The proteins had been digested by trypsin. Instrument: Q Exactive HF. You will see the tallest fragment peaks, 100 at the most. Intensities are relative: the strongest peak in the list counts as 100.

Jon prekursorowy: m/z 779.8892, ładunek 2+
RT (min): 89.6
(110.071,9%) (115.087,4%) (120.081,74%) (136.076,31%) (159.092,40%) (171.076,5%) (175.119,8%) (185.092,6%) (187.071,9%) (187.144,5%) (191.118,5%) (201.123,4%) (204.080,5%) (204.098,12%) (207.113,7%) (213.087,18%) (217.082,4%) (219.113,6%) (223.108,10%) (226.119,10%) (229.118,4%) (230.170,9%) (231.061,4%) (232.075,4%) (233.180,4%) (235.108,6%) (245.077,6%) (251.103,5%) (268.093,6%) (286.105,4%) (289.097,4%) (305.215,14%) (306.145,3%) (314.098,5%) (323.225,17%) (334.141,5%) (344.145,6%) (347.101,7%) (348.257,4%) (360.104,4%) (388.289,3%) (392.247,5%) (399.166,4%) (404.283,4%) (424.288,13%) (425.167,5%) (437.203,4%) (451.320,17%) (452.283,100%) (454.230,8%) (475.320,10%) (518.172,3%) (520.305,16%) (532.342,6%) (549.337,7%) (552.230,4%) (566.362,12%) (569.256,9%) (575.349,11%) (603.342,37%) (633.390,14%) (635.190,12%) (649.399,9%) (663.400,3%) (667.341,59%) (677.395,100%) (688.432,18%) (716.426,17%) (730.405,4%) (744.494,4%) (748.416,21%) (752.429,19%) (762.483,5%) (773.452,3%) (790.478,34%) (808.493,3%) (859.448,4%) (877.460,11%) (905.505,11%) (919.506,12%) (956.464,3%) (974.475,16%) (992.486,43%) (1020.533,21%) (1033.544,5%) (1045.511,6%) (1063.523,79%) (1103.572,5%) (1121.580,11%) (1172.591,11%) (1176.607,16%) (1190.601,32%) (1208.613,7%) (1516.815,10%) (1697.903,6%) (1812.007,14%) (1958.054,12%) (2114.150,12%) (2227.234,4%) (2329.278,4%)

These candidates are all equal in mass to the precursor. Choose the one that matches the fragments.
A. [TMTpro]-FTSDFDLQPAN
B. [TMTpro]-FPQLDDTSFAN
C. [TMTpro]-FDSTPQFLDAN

Answer: B, [TMTpro]-FPQLDDTSFAN.

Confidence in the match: very high
What each peak is: 120.081 imm F | 187.071 y2-NH3 | 204.098 y2 | 305.215 whole tag | 306.145 internal SFA | 334.141 y3-NH3 | 344.145 internal LDD | 424.288 a1 | 452.283 b1 | 454.230 internal PQLD | 549.337 b2 | 569.256 internal PQLDD | 649.399 a3 | 677.395 b3 | 762.483 a4 | 773.452 b4-NH3 | 790.478 b4 | 905.505 b5 | 1020.533 b6 | 1103.572 b7-H2O | 1121.580 b7 | 1190.601 b8-H2O | 1208.613 b8